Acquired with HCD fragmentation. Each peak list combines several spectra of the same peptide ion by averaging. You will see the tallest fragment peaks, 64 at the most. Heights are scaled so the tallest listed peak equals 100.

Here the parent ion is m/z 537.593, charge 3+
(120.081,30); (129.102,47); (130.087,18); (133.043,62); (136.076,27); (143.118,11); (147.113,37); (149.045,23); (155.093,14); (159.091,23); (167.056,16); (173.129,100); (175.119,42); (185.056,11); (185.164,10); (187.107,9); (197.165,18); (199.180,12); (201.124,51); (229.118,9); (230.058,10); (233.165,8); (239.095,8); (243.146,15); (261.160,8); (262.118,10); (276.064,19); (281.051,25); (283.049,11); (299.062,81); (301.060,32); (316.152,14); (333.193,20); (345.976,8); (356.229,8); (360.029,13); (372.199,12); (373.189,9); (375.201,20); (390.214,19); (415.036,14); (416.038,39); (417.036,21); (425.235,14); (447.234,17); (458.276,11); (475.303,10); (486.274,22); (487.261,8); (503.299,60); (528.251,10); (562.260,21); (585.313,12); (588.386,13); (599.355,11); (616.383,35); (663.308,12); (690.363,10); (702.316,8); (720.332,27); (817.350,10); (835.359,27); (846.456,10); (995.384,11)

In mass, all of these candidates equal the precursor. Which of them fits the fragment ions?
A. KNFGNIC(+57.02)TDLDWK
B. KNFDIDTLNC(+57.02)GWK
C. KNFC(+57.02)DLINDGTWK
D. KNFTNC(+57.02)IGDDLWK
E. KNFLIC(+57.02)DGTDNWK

Final answer: E, KNFLIC(+57.02)DGTDNWK. The b and y ions that match come to 5 for A, 4 for B, 5 for C, 5 for D and 12 for E.

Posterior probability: 99%
Marked peaks: 147.11 (y1+), 333.19 (y2+), 447.23 (y3+), 562.26 (y4+), 663.31 (y5+), 720.33 (y6+), 835.36 (y7+), 995.38 (y8+), 243.15 (b2+), 390.21 (b3+), 503.30 (b4+), 616.38 (b5+), 129.10 (y1-H2O+), 130.09 (y1-NH3+), 702.32 (y6-H2O+), 817.35 (y7-H2O+), 372.20 (b3-H2O+), 373.19 (b3-NH3+), 486.27 (b4-NH3+), 599.36 (b5-NH3+), 475.30 (a4+), 588.39 (a5+), 375.20 (internal NFL), 120.08 (immonium F), 133.04 (immonium C(cam)), 159.09 (immonium W)